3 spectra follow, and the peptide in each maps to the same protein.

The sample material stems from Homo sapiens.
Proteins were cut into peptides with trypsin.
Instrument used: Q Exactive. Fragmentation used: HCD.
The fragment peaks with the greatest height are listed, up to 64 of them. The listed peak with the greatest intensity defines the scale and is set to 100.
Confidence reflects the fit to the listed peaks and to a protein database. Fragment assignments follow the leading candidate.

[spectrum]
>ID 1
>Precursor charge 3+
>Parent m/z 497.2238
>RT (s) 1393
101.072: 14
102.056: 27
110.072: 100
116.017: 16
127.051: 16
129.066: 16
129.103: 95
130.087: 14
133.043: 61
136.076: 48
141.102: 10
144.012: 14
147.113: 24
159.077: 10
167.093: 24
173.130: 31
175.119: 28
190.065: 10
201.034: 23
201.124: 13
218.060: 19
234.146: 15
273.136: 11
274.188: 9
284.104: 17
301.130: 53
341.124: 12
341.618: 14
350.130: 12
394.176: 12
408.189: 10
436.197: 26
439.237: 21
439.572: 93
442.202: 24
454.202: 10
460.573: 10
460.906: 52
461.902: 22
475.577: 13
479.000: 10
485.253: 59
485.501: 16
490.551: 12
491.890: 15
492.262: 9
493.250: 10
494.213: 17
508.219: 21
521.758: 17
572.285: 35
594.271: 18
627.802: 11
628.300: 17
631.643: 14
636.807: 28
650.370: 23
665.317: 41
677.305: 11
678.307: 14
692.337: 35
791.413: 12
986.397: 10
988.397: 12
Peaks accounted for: y1 (147.113) | y2 (234.146) | y3 (394.176) | y4 (508.219) | y6 (692.337) | y7 (791.413) | y8++ (493.250) | y9++ (521.758) | y10++ (572.285) | y11++ (636.807) | y12++ (665.317) | b2 (218.060) | b6++ (350.130) | y1-H2O (129.103) | y1-NH3 (130.087) | y11-H2O++ (627.802) | b6-H2O++ (341.124) | a1 (133.043) | a2 (190.065) | imm E (102.056) | imm H (110.072) | y11-H2O++ iso1 (628.300)
Ranking:
  C(+57.02)GETGH(+57.02)VAINC(+57.02)SK (confidence 90%)

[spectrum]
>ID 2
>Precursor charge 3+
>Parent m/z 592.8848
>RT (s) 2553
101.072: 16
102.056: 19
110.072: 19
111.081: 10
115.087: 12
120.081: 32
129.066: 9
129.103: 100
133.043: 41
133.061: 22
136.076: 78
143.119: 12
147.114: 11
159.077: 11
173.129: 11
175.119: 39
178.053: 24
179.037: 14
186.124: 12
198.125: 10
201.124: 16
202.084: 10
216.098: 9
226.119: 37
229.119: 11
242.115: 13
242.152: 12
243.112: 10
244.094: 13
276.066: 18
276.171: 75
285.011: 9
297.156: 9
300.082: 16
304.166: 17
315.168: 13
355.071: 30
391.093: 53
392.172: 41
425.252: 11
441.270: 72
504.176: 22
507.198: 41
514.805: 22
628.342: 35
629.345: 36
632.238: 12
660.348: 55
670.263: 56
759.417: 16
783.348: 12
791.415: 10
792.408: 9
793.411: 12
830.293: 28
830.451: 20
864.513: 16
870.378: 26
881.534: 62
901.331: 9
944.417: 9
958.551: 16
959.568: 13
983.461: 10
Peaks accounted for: y1 (175.119) | y3 (392.172) | y4 (507.198) | y5 (670.263) | y6 (830.293) | y7 (901.331) | b2 (276.066) | b3 (391.093) | b4 (504.176) | b5 (632.238) | imm Q (101.072) | imm E (102.056) | imm C(cam) (133.043) | imm Y (136.076)
Ranking:
  DC(+57.02)DLQEDAC(+57.02)YN(+0.98)C(+57.02)GR (confidence 99%)

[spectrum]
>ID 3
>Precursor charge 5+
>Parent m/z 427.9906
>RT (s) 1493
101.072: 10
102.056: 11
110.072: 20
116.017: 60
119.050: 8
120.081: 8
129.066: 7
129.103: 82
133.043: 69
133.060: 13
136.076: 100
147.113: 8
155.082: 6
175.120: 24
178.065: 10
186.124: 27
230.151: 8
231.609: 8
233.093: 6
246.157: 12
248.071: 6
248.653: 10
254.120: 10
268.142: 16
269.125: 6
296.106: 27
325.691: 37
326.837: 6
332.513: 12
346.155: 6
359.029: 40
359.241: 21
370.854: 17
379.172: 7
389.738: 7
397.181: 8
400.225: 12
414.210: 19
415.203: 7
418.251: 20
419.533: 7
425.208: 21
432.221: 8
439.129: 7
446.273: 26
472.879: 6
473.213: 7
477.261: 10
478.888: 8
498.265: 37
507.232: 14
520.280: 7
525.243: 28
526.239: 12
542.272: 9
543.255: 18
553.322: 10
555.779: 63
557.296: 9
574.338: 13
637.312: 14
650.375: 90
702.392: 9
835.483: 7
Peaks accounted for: y1 (175.120) | y2 (246.157) | y3 (359.241) | y4++ (248.653) | y5 (553.322) | y6 (650.375) | y6++ (325.691) | y7++ (389.738) | y8++ (418.251) | y9++ (498.265) | y9+++ (332.513) | y10++ (555.779) | y10+++ (370.854) | y11++ (637.312) | y11+++ (425.208) | b4 (543.255) | b2-H2O (268.142) | b2-NH3 (269.125) | b3-H2O (397.181) | b4-H2O (525.243) | a1 (102.056) | internal PG (155.082) | internal GK (186.124) | internal C(+57.02)GK (346.155) | internal REQ (414.210) | internal C(+57.02)YN(+0.98) (439.129) | imm Q (101.072) | imm H (110.072) | imm C(cam) (133.043) | imm Y (136.076)
Ranking:
  EREQC(+57.02)C(+57.02)YN(+0.98)C(+57.02)GKPGHLAR (confidence 99%)

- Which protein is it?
  CCHC-type zinc finger nucleic acid binding protein (CNBP, P62633).

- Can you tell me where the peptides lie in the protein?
  DCDLQEDACYNCGR (66-79), EREQCCYNCGKPGHLAR (93-109), CGETGHVAINCSK (140-152).

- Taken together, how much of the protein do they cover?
  The peptides cover 44 of the 177 residues, i.e. 25%.